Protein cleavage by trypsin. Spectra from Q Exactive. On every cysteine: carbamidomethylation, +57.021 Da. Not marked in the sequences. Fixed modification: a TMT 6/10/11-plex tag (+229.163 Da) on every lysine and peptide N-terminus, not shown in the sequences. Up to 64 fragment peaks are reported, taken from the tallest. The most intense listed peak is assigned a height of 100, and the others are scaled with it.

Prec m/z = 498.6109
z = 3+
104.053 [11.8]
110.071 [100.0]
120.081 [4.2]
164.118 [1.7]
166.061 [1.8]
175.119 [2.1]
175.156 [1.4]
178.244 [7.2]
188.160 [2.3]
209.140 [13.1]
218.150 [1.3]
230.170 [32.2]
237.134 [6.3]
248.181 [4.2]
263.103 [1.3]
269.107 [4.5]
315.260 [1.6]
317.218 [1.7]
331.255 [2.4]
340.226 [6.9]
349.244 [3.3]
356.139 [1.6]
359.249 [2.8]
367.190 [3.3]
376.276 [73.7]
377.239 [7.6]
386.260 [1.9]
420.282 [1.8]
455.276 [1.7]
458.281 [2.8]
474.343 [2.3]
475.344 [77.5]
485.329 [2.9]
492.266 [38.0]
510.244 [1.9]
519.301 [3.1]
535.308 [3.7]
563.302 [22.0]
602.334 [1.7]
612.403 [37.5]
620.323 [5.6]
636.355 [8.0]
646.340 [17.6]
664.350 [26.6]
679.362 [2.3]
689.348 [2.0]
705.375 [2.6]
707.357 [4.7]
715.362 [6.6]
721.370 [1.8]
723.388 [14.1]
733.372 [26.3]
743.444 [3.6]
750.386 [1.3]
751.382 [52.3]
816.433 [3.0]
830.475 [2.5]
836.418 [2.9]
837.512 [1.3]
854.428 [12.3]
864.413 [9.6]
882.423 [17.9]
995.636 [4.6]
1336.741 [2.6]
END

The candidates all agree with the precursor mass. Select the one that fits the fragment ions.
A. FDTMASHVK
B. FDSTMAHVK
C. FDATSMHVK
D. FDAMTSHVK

C; FDATSMHVK.

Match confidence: almost certain
Labelled peaks:
104.053  Imm-M
110.071  Imm-H
120.081  Imm-F
209.140  int HV-CO
230.170  tag ion
237.134  int HV
269.107  int MH
349.244  a1+
356.139  int SMH
359.249  y1-NH3+
376.276  y1+
377.239  b1+
475.344  y2+
492.266  b2+
510.244  b7++
535.308  a3+
563.302  b3+
612.403  y3+
636.355  a4+
646.340  b4-H2O+
664.350  b4+
723.388  a5+
733.372  b5-H2O+
743.444  y4+
751.382  b5+
830.475  y5+
854.428  a6+
864.413  b6-H2O+
882.423  b6+